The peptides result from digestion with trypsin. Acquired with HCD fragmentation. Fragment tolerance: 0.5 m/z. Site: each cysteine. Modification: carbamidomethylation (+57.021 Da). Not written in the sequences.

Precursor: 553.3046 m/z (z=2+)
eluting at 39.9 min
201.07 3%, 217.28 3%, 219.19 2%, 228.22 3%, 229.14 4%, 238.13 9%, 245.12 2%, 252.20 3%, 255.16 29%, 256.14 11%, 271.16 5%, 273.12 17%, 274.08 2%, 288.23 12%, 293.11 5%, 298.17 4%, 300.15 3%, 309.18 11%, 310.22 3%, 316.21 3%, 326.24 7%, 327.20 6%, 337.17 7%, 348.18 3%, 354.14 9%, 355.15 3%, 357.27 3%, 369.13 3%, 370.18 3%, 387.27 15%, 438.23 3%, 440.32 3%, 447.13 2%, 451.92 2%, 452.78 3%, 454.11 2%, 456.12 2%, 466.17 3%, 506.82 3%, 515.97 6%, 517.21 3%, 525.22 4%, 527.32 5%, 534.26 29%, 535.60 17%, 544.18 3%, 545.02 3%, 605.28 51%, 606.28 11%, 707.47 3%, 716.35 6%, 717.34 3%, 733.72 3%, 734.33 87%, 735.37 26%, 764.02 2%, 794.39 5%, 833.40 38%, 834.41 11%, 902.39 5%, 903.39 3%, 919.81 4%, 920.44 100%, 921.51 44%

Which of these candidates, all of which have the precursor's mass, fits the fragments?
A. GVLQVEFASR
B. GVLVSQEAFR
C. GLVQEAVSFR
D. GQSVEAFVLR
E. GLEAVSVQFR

D
The number of matched b and y ions is 2 for A, 3 for B, 3 for C, 9 for D and 3 for E.

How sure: 0.99
Explained peaks: {"a(3)": 245.12, "b(3)-H2O": 255.16, "y(2)-NH3": 271.16, "b(3)": 273.12, "y(2)": 288.23, "b(4)-H2O": 354.14, "y(3)": 387.27, "y(4)": 534.26, "y(5)": 605.28, "y(5) isotope": 606.28, "y(6)-H2O": 716.35, "y(6)": 734.33, "y(6) isotope": 735.37, "y(7)": 833.40, "y(7) isotope": 834.41, "y(8)-H2O": 902.39, "y(8)": 920.44, "y(8) isotope": 921.51}